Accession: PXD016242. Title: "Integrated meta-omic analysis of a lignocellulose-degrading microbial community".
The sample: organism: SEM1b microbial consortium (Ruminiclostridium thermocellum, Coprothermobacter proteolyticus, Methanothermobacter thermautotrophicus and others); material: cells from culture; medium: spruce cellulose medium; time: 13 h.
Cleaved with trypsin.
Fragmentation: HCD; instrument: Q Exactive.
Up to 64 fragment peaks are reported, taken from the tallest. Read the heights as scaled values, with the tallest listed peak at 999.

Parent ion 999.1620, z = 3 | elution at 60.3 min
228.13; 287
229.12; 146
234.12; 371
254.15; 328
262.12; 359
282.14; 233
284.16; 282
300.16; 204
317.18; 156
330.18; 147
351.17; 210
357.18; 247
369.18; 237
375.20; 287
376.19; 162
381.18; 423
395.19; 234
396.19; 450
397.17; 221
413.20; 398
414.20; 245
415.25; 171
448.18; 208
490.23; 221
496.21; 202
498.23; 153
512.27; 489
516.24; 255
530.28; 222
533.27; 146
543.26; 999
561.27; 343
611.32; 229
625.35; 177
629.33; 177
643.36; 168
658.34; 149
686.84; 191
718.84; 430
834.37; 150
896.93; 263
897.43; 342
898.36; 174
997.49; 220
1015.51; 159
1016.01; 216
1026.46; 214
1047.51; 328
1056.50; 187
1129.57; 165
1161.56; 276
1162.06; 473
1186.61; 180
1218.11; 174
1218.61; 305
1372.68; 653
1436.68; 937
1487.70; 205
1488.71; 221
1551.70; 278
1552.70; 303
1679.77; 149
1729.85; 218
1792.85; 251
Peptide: EGINFIDITTVLQDPEALKEC(cam)IDSM(ox)K - high, 99%
Elemental formula: C129H211N31O46S2; Share of listed intensity explained: 66%; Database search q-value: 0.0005; Protein match: Adenine phosphoribosyltransferase (apt, A3DF48); Position in protein: 16-41; Organism: Acetivibrio thermocellus; Measured neutral mass: 2994.464 Da; Order not shown by the fragments: E1-I3, D7-I8, T9-V11, P15-L18, E20-I22, S24-K26
Ions assigned:
381.18: y3
496.21: y4
898.36: y7
1026.46: y8
1436.68: y12
718.84: y12^2
1551.70: y13
1679.77: y14
1792.85: y15
896.93: y15^2
1047.51: y18^2
1161.56: y20^2
1218.11: y21^2
300.16: b3
414.20: b4
561.27: b5
317.18: y3-64
834.37: y7-64
1372.68: y12-64
686.84: y12-64^2
1487.70: y13-64
1015.51: y18-64^2
1129.57: y20-64^2
282.14: b3-18
396.19: b4-18
397.17: b4-17
543.26: b5-18
533.27: a5
357.18: internal LQD
375.20: internal INF
376.19: internal FID
415.25: internal ITTV
490.23: internal NFID
897.43: y15^2 isotope
1016.01: y18-64^2 isotope
1162.06: y20^2 isotope
1218.61: y21^2 isotope
1488.71: y13-64 isotope
1552.70: y13 isotope